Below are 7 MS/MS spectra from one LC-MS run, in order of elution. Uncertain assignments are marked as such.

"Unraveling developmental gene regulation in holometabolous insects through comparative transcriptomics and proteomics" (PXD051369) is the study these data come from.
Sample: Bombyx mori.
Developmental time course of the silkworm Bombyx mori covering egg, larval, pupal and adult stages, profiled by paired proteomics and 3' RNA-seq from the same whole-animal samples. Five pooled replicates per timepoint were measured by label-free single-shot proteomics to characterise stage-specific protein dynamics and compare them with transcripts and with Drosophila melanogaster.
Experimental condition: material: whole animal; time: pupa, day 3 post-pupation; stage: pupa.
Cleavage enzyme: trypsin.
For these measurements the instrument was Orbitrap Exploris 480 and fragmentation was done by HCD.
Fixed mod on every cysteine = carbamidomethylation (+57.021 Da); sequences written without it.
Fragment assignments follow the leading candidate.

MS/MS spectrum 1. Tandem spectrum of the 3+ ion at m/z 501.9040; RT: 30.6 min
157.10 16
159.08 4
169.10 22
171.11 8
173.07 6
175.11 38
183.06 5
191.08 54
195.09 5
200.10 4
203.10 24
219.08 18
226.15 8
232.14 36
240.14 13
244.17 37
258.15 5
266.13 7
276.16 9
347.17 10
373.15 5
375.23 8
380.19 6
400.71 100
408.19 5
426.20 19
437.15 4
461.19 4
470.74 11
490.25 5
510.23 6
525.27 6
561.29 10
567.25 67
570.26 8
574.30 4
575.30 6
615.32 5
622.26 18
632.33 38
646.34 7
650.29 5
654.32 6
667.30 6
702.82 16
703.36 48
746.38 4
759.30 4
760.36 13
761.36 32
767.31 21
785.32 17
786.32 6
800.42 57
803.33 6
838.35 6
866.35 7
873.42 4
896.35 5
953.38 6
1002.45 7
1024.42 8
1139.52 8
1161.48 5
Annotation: none made
Sequence: none found
Part of the spectrum fits: TTPAAADVEK/2 at m/z 501.76, with 203.10 b2; 276.16 y2; 490.25 y4; 561.29 y5; 632.33 y6; 703.36 y7; 800.42 y8

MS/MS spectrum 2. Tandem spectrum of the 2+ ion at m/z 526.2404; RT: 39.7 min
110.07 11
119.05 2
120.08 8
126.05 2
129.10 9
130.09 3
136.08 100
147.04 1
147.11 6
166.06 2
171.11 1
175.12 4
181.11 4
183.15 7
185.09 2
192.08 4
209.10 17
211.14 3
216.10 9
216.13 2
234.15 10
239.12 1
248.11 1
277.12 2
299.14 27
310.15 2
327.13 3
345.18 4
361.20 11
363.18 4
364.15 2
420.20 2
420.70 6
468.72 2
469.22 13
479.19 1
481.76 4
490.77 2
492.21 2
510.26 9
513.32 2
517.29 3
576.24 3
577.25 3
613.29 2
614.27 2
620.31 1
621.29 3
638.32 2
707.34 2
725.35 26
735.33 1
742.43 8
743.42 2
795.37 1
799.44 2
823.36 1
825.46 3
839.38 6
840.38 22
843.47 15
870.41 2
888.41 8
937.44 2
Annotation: 147.11 y1 +K; 234.15 y2 +S; 510.26 y4 +FE; 638.32 y5 +Q; 725.35 y6 +S; 363.18 y6^2; 888.41 y7 +Y; 327.13 b2 +YY; 129.10 y1-18; 130.09 y1-17; 216.13 y2-18; 345.18 y3-18; 621.29 y5-17; 707.34 y6-18; 870.41 y7-18; 299.14 a2; 216.10 SQ internal; 277.12 FE internal; 364.15 FES internal; 492.21 SQFE internal; 120.08 immonium F; 136.08 immonium Y
Sequence: YYSQFESK, probability 0.95

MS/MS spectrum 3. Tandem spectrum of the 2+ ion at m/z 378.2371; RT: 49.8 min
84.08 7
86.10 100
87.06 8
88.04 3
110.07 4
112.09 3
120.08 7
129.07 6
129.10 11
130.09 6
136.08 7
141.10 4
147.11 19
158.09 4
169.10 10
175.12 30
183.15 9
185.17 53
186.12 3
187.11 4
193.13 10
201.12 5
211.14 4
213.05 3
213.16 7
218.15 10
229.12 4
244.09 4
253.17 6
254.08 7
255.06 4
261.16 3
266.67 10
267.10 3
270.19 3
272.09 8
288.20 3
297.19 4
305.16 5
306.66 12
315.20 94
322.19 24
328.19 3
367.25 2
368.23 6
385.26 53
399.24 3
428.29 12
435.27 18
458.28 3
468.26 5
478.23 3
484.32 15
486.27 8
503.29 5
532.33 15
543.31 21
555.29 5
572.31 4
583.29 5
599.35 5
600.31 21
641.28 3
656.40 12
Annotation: 147.11 y1 +K; 218.15 y2 +A; 315.20 y3 +P; 428.29 y4 +I; 543.31 y5 +D; 656.40 y6 +I; 213.16 b2 +VI; 328.19 b3 +D; 129.10 y1-18; 130.09 y1-17; 201.12 y2-17; 297.19 y3-18; 185.17 a2; 141.10 PA-28 internal; 169.10 PA internal; 183.15 IP-28 internal; 211.14 IP internal; 229.12 ID internal; 84.08 immonium K-17; 86.10 immonium L/I; 88.04 immonium D
Sequence: VIDIPAK, probability 0.95

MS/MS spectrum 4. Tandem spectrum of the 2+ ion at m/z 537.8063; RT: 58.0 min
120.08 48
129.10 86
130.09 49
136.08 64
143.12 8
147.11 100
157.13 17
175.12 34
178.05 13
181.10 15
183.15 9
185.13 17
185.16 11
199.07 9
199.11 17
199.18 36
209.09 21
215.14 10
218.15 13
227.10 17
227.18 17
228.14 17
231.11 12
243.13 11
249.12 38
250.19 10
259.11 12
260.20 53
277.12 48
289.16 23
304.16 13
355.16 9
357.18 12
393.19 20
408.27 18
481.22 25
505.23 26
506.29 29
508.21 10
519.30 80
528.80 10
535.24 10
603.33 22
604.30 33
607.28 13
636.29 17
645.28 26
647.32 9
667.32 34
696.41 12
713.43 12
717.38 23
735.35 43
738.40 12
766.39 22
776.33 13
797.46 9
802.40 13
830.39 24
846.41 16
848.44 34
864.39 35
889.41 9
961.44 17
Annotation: 147.11 y1 +K; 535.24 y5; 636.29 y6 +T; 735.35 y7 +V; 848.44 y8 +L; 227.18 b2 +II; 129.10 y1-18; 130.09 y1-17; 199.18 a2; 528.80 precursor-18^2
Sequence: IILVTSEGDK, probability 0.90

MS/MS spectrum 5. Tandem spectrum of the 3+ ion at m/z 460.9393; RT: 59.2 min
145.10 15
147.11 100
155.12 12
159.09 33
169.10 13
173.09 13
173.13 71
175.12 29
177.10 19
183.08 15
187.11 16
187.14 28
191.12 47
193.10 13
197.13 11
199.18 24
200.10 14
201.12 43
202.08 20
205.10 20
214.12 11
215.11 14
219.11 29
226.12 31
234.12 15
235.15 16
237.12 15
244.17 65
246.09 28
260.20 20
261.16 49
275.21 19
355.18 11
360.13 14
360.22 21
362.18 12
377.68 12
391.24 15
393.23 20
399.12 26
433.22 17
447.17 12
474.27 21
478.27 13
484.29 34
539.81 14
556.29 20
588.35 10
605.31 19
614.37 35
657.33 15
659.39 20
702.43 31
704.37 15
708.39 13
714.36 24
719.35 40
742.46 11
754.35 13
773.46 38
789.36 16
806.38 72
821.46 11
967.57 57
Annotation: 147.11 y1 +K; 260.20 y2 +L; 614.37 y5 +PAW; 742.46 y6 +K; 967.57 y8 +PQ; 484.29 y8^2; 539.81 y9-17^2; 197.13 b2-18; 187.14 a2; 355.18 PAW internal; 708.39 PQKPAW internal; 159.09 immonium W
Sequence: LTAQPQKPAWLK, probability 0.75

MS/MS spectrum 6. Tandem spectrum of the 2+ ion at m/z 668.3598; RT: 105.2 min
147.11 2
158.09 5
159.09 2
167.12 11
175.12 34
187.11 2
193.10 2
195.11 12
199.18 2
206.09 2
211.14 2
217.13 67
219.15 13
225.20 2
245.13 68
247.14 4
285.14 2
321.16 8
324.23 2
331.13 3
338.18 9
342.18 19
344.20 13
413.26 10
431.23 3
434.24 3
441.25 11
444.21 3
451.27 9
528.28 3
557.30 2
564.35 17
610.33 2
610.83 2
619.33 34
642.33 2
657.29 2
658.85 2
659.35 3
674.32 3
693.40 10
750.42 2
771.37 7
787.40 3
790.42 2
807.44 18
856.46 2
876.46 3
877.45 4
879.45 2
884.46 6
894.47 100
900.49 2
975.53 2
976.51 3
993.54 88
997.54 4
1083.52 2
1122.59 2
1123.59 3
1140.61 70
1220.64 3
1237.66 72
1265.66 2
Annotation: none made
Sequence: no reliable match

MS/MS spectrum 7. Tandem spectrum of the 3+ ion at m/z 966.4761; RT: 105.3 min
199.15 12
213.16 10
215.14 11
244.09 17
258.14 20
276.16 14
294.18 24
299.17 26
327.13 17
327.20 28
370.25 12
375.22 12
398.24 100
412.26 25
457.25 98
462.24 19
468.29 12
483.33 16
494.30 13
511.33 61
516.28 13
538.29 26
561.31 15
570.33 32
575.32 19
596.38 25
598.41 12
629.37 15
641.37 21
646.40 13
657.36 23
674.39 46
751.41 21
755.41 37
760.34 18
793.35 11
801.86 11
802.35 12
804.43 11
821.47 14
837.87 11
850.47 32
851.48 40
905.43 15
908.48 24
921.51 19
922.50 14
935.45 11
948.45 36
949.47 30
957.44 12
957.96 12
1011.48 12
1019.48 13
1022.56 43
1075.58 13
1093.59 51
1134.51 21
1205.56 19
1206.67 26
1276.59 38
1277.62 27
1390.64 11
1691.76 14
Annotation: 276.16 y2 +EK; 375.22 y3 +V; 538.29 y4 +Y; 751.41 y6 +NV; 850.47 y7 +V; 921.51 y8 +A; 1022.56 y9 +T; 1093.59 y10 +A; 1206.67 y11 +I; 905.43 b7; 1019.48 b8 +N; 1134.51 b9 +D; 1205.56 b10 +A; 1276.59 b11 +A; 1390.64 b12 +N; 760.34 b13^2 +E; 1691.76 b15 +TA; 258.14 y2-18; 1075.58 y10-18; 801.86 b14-18^2; 802.35 b14-17^2; 837.87 b15-17^2
Sequence: YDDLRELNDAANETAIATAVNVYVEK, probability 0.99